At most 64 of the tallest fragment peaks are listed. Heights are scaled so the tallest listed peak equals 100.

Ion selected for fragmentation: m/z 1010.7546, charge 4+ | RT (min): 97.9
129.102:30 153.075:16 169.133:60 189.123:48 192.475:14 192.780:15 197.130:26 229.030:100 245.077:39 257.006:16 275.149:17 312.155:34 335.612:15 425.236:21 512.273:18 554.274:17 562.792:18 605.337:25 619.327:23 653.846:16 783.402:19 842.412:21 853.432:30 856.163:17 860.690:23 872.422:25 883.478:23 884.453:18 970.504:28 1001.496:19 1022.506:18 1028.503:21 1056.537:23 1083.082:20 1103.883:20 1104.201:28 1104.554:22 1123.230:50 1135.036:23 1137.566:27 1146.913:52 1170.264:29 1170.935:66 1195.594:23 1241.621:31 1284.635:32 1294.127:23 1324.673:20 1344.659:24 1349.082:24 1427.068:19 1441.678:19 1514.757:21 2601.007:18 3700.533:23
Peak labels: 189.123 y_2, 197.130 b_2, 312.155 b_3, 425.236 b_4, 512.273 b_5, 883.478 b_7, 970.504 b_8, 562.792 b_10^2, 619.327 b_11^2, 1324.673 b_12, 1103.883 b_29^3, 1170.264 b_32^3, 1241.621 b_34^3, 1284.635 b_35^3, 554.274 b_10-17^2, 653.846 b_12-18^2, 169.133 a_2
Potential peptides:
* PVDLSK[Carbamidomethyl]WSGPLSLQEVDEQPQHPLHVTYAGAAVDELG - 35%
Measured neutral mass: 4038.989 Da

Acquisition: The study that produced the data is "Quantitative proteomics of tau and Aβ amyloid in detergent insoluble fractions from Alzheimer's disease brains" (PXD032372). This sample is of Homo sapiens origin. Sample details: material: frontal cortex; clinical group: Alzheimer's disease. Digestion was done with Lys-N. Data were collected with HCD fragmentation on Orbitrap Eclipse.